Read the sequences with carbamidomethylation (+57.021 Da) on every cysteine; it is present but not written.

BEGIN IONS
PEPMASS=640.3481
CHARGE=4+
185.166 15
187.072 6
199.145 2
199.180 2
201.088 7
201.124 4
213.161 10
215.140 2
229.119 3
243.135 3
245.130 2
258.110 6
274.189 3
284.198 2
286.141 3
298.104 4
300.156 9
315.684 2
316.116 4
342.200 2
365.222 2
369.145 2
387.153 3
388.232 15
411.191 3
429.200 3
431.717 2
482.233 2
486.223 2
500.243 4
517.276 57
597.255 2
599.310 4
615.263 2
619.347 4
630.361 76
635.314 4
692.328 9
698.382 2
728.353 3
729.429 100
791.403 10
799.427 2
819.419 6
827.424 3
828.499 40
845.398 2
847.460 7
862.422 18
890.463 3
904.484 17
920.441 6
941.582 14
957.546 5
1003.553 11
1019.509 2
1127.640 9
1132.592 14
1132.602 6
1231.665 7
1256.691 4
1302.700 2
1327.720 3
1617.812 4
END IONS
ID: LVKDYLDGVEVAEGELVVLENVR
Probability: 0.99
Mods: none; Chemical formula: C114H188N28O38; Share of listed intensity explained: 81%; Cleavages seen: 16 of 22; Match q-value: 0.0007; From protein: Phosphoglycerate kinase (pgk, A0A7H8UD38); Position in protein: 91-113; Organism: Enterobacter cloacae; Stretches of unproven order: L1-V2, K3-Y5, L6-D7, G14-E15, V22-R23
Peak assignments: 274.189 = y2; 388.232 = y3; 517.276 = y4; 630.361 = y5; 315.684 = y5 2+; 729.429 = y6; 365.222 = y6 2+; 828.499 = y7; 941.582 = y8; 1127.640 = y10; 1256.691 = y11; 1327.720 = y12; 213.161 = b2; 619.347 = b5; 847.460 = b7; 904.484 = b8; 1003.553 = b9; 1132.592 = b10; 1231.665 = b11; 1302.700 = b12; 1617.812 = b15; 185.166 = a2; 187.072 = int EG; 199.145 = int VV; 201.088 = int AE; 201.124 = int LD-CO; 215.140 = int EL-CO; 229.119 = int LD; 243.135 = int EL; 258.110 = int AEG; 286.141 = int LDG; 298.104 = int EGE-H2O; 300.156 = int EVA; 316.116 = int EGE; 387.153 = int AEGE; 429.200 = int EVAE

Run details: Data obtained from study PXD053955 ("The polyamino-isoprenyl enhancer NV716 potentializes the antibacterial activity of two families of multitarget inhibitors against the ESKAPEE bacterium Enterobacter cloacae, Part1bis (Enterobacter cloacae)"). This one is from Enterobacter cloacae. Experimental condition: strain: ATCC 23355; material: cell lysate; extract: streptavidin enrichment of click-labelled proteins. The digest was prepared with trypsin. Source instrument: Q Exactive Plus. Charge deconvolution was applied to those fragments whose charge was readable.